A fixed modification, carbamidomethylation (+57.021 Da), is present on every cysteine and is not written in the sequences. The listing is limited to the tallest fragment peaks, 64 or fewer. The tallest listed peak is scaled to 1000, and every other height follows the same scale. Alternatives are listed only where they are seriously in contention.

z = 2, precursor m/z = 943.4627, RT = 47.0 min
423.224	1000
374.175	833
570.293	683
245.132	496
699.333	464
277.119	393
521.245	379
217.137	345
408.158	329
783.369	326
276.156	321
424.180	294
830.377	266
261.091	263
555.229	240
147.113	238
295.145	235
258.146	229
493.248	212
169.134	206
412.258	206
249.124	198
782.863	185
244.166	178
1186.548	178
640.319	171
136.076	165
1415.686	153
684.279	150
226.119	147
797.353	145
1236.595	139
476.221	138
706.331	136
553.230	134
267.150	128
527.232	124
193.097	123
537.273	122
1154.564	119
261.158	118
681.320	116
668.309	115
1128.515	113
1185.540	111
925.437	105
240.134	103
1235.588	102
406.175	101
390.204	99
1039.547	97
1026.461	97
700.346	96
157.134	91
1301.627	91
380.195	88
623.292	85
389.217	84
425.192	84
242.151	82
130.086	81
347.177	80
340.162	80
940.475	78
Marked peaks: y_1 147.113; y_2 244.166; y_4 412.258; y_9 940.475; y_10 1039.547; y_11 1154.564; y_12 1301.627; y_13 1415.686; y_1-NH3 130.086; y_13-H2O++ 699.333; b_4-H2O 340.162; b_8-NH3 830.377
Sequence: AGQTLNFDVNVEGEPAPK
P(correct): 90%
Theoretical neutral mass: 1884.9218 Da | Precursor error: -5.8 ppm | Share of listed intensity explained: 16% | Bond coverage: 8 of 17 | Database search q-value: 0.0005 | Measured neutral mass: 1884.911 Da

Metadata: Enzymatic digestion was performed using trypsin. Ion dissociation was performed by HCD.